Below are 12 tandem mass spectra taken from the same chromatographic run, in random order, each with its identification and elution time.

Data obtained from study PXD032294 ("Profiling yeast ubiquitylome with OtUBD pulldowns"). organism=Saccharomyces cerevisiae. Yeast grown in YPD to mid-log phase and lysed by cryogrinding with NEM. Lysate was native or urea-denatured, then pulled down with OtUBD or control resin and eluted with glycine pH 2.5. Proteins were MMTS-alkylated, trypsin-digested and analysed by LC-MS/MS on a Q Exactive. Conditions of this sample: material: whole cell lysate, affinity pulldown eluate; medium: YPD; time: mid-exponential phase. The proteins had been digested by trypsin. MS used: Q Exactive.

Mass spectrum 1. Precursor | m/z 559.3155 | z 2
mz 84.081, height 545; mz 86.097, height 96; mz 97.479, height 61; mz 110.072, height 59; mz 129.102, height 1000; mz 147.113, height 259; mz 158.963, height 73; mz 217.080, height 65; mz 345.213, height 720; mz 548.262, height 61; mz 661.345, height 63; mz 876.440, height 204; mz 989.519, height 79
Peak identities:
129.102 → y1-H2O+
84.081 → Imm-K-NH3
147.113 → y1+
876.440 → y8+
86.097 → Imm-L/I
989.519 → y9+
661.345 → y6+
548.262 → y5+
Putative peptide: KLSQIAESNK (confidence 99%)
Elution time: 33.6 minutes

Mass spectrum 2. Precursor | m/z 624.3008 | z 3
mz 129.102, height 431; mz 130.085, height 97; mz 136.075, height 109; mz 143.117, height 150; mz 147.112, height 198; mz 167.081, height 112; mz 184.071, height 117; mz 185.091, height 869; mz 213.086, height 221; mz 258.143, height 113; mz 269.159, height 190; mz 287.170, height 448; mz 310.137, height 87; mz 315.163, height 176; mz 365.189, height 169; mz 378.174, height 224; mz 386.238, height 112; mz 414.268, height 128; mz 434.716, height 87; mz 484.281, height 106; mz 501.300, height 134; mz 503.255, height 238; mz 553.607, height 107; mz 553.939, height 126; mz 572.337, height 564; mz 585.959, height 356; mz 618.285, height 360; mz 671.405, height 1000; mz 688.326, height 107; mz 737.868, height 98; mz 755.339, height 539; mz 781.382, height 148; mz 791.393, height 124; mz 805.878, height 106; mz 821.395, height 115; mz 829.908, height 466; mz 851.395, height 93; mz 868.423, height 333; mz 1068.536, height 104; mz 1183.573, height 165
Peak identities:
185.091 → a2+
755.339 → y6+
829.908 → y14++
129.102 → y1-H2O+
618.285 → y5+
585.959 → y15+++
868.423 → y7+
503.255 → y4+
378.174 → y6++
213.086 → b2+
147.112 → y1+
1183.573 → y10+
781.382 → y13++
553.939 → y14+++ 13C
821.395 → y14-NH3++
258.143 → y2-NH3+
136.075 → Imm-Y
553.607 → y14+++
688.326 → b6+
1068.536 → y9+
737.868 → y12++
130.085 → y1-NH3+
851.395 → y7-NH3+
434.716 → y7++
310.137 → b3+
Putative peptide: DPPSYKDTVLHDNNQK (confidence 99%)
Elution time: 54.0 minutes

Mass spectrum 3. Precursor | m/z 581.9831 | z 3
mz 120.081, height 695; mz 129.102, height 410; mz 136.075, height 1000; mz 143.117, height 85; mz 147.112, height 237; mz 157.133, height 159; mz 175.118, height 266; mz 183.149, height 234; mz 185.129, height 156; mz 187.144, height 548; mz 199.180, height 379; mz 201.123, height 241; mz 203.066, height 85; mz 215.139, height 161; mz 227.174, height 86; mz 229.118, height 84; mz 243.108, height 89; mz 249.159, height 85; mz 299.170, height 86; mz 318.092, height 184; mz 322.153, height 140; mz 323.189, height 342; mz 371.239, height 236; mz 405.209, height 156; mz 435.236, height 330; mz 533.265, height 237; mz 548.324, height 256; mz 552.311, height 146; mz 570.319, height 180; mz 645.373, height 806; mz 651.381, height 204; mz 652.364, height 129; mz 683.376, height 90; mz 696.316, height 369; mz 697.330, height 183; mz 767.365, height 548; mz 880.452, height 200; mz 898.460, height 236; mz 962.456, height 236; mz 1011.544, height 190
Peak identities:
645.373 → y5+
199.180 → a2+
323.189 → y5++
435.236 → y3+
175.118 → y1+
548.324 → y4+
371.239 → y3-CH4SO+
898.460 → y8-CH4SO+
962.456 → y8+
651.381 → b6-H2O+
1011.544 → y9-CH4SO+
318.092 → internal SDD
570.319 → b5+
552.311 → b5-H2O+
322.153 → y2+
652.364 → b6-NH3+
227.174 → b2+
Putative peptide: LIQNTVLSDDPILM(ox)R (confidence 99%)
Elution time: 125.5 minutes

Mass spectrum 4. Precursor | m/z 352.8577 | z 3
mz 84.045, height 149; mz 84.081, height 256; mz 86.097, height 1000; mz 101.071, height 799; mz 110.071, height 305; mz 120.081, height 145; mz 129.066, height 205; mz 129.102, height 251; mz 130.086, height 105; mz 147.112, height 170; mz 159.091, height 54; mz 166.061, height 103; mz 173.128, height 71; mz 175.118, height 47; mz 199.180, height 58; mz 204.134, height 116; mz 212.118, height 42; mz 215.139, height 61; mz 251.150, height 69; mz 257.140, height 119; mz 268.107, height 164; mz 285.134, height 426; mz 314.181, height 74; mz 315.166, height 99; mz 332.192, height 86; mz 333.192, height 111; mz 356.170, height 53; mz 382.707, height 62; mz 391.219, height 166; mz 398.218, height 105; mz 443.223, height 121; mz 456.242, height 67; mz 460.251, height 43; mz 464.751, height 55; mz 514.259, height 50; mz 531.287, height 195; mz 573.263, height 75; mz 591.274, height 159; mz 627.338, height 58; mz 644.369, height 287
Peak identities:
86.097 → Imm-L/I
101.071 → a2+
285.134 → internal FH
110.071 → Imm-H
644.369 → y6+
84.081 → Imm-K-NH3
129.102 → y1-H2O+
129.066 → b2+
531.287 → y5+
147.112 → y1+
391.219 → y7++
84.045 → Imm-Q-NH3
120.081 → Imm-F
443.223 → y4-NH3+
257.140 → internal FH-CO
204.134 → y2+
130.086 → y1-NH3+
398.218 → internal FHL
315.166 → y3-NH3+
332.192 → y3+
314.181 → y3-H2O+
251.150 → internal HL
456.242 → y8-NH3++
382.707 → y7-NH3++
627.338 → y6-NH3+
464.751 → y8++
356.170 → internal AFH
514.259 → y5-NH3+
460.251 → y4+
Putative peptide: GAFHLAQQGK (confidence 99%)
Elution time: 46.7 minutes

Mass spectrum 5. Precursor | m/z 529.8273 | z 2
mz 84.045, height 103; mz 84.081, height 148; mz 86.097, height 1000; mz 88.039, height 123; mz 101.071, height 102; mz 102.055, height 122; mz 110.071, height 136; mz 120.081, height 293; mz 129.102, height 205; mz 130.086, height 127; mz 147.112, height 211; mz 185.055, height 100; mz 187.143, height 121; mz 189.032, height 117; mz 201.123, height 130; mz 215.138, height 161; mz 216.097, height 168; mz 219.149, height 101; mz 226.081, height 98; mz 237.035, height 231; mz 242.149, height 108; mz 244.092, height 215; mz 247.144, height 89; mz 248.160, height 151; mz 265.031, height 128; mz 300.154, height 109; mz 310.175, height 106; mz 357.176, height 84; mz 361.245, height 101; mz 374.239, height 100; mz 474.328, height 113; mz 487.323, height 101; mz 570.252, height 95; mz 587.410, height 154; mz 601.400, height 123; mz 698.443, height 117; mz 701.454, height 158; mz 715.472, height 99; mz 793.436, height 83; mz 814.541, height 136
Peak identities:
86.097 → Imm-L/I
147.112 → y1+
129.102 → y1-H2O+
587.410 → y5+
248.160 → y2+
84.081 → Imm-K-NH3
130.086 → y1-NH3+
102.055 → a1+
698.443 → y6-NH3+
474.328 → y4+
84.045 → Imm-E-H2O
101.071 → Imm-Q
361.245 → y3+
715.472 → y6+
Putative peptide: ETLQLLLTK (confidence 99%)
Elution time: 117.2 minutes

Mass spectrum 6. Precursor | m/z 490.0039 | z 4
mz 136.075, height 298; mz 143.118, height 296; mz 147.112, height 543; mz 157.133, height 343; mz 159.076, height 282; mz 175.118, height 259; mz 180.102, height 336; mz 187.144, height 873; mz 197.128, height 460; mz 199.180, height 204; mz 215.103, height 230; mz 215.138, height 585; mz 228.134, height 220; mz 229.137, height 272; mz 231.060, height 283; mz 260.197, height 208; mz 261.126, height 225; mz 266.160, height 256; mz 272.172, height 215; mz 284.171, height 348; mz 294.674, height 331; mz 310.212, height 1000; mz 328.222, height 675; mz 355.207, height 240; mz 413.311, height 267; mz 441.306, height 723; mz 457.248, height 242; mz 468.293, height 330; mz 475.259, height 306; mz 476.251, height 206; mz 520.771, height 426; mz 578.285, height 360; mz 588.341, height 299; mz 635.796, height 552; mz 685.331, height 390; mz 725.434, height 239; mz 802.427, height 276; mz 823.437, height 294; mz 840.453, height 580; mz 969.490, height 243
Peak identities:
310.212 → b3-H2O+
187.144 → a2+
441.306 → b4+
328.222 → b3+
215.138 → b2+
840.453 → y7+
635.796 → y11++
147.112 → y1+
197.128 → b2-H2O+
520.771 → y9++
685.331 → y12++
578.285 → y10++
284.171 → y2+
468.293 → y4+
475.259 → internal TLLM(ox)
588.341 → b5+
231.060 → internal DD
413.311 → a4+
266.160 → y2-H2O+
969.490 → y8+
355.207 → y3+
725.434 → y6+
215.103 → internal VD
261.126 → internal LM(ox)
476.251 → y8-H2O++
Putative peptide: ITLLM(ox)VDDAEDEKLAHK (confidence 99%)
Elution time: 96.2 minutes

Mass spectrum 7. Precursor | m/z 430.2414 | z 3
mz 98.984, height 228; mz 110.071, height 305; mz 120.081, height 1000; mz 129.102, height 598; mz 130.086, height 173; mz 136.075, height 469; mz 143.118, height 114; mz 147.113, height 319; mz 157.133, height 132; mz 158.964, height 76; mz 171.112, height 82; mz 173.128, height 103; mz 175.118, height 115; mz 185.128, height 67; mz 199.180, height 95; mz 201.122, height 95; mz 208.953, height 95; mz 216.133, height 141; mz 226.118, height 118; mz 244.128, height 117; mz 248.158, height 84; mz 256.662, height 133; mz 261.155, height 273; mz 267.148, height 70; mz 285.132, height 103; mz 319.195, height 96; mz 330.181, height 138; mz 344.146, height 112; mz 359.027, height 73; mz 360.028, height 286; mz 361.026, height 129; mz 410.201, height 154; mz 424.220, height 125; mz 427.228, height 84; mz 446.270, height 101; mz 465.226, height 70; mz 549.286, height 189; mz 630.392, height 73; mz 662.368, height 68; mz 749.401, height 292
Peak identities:
129.102 → y1-H2O+
147.113 → y1+
749.401 → y7+
549.286 → y5+
130.086 → y1-NH3+
410.201 → b4-NH3+
216.133 → b2+
319.195 → y3+
248.158 → y2+
427.228 → b4+
662.368 → y6+
Putative peptide: SKNPLSLTEATK (confidence 99%)
Elution time: 66.3 minutes

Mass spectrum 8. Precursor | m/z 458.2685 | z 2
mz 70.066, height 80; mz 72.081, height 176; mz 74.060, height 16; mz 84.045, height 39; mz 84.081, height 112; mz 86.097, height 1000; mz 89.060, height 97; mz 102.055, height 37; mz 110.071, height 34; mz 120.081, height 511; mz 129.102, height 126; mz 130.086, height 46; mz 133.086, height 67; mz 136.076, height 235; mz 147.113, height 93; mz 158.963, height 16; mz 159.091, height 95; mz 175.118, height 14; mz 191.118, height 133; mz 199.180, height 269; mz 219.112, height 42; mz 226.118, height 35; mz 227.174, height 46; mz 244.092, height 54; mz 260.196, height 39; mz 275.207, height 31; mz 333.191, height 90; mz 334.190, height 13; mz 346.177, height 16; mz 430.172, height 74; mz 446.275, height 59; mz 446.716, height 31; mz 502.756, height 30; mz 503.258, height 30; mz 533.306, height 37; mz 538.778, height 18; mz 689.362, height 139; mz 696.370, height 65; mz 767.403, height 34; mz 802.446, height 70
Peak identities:
86.097 → Imm-L/I
199.180 → a2+
689.362 → y5+
129.102 → y1-H2O+
84.081 → Imm-K-NH3
159.091 → Imm-W
147.113 → y1+
430.172 → internal NEW
802.446 → y6+
446.275 → y3+
244.092 → internal NE
227.174 → b2+
130.086 → y1-NH3+
260.196 → y2+
84.045 → Imm-E-H2O
102.055 → Imm-E
Putative peptide: LLNEWLK (confidence 98%)
Elution time: 111.2 minutes

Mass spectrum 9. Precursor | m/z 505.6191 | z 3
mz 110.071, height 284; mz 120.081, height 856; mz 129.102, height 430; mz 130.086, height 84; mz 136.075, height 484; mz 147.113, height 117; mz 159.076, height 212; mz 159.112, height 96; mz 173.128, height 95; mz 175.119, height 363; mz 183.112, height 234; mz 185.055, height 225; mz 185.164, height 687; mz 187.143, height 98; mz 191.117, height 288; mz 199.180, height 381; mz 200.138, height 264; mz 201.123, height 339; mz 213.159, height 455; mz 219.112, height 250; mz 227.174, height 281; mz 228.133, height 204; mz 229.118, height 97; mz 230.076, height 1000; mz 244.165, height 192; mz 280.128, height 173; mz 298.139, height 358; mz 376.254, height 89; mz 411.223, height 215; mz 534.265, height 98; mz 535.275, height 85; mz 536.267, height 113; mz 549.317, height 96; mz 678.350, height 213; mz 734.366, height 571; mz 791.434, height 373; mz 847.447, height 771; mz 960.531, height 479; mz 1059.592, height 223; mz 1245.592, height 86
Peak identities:
230.076 → b2+
847.447 → y7+
734.366 → y6+
960.531 → y8+
129.102 → y1-H2O+
1059.592 → y9+
147.113 → y1+
376.254 → y3+
130.086 → y1-NH3+
Putative peptide: DNILVIINDETKK (confidence 99%)
Elution time: 124.6 minutes

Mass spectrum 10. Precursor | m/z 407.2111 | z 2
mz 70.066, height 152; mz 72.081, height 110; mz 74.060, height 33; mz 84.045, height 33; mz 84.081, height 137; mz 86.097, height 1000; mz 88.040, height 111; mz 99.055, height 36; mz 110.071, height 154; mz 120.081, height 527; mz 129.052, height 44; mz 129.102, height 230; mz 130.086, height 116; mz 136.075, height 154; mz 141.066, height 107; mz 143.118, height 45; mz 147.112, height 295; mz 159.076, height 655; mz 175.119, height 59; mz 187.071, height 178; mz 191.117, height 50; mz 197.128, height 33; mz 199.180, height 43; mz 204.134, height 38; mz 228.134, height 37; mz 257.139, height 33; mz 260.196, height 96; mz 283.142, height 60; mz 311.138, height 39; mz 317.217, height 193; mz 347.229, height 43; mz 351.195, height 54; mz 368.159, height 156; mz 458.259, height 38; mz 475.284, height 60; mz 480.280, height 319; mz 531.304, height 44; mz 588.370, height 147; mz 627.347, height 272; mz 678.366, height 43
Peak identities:
86.097 → Imm-L/I
159.076 → a2+
120.081 → Imm-F
480.280 → y4+
147.112 → y1+
627.347 → y5+
129.102 → y1-H2O+
317.217 → y3+
187.071 → b2+
368.159 → internal FYG
136.075 → Imm-Y
84.081 → Imm-K-NH3
130.086 → y1-NH3+
88.040 → a1+
260.196 → y2+
283.142 → internal FY-CO
311.138 → internal FY
Putative peptide: DAFYGLK (confidence 99%)
Elution time: 81.8 minutes

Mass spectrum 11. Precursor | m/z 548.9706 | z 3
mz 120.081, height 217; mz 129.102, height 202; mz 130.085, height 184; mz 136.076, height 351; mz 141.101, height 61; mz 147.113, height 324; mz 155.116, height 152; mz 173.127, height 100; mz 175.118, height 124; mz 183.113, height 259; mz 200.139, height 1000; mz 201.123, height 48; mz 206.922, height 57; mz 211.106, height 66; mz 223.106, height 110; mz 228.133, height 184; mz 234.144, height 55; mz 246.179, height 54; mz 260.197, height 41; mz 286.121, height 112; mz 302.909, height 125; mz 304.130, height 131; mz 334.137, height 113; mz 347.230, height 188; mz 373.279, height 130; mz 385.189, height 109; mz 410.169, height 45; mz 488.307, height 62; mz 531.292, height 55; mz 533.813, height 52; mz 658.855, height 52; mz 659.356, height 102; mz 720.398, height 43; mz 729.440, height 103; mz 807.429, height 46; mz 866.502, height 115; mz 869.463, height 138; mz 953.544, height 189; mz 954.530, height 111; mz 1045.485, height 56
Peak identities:
200.139 → a2+
136.076 → Imm-Y
147.113 → y1+
183.113 → internal LS-H2O
129.102 → y1-H2O+
953.544 → y8+
130.085 → y1-NH3+
228.133 → b2+
373.279 → y3+
866.502 → y7+
729.440 → y6+
173.127 → internal LS-CO
211.106 → b2-NH3+
488.307 → y4+
533.813 → y9++
658.855 → y11++
201.123 → internal LS
260.197 → y2+
Putative peptide: NLTSYLSHQIDLLK (confidence 99%)
Elution time: 146.8 minutes

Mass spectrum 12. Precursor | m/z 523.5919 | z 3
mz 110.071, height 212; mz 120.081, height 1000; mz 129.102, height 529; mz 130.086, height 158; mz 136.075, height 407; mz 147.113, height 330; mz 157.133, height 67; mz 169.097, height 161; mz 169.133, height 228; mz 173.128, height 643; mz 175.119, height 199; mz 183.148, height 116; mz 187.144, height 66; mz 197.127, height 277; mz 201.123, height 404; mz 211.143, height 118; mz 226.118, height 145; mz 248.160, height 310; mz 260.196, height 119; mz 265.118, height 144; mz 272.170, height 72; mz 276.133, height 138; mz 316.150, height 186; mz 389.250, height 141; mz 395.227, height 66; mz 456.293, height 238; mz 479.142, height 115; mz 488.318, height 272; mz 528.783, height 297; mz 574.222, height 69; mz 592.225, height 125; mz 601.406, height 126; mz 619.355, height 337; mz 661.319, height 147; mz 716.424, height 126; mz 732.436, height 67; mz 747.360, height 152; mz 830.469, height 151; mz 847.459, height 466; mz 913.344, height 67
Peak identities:
120.081 → Imm-F
129.102 → y1-H2O+
147.113 → y1+
488.318 → y4+
130.086 → y1-NH3+
830.469 → y7+
389.250 → y3+
716.424 → y6+
601.406 → y5+
592.225 → b5+
479.142 → b4+
574.222 → b5-H2O+
Putative peptide: TM(ox)DDIFNDIVNKK (confidence 99%)
Elution time: 109.6 minutes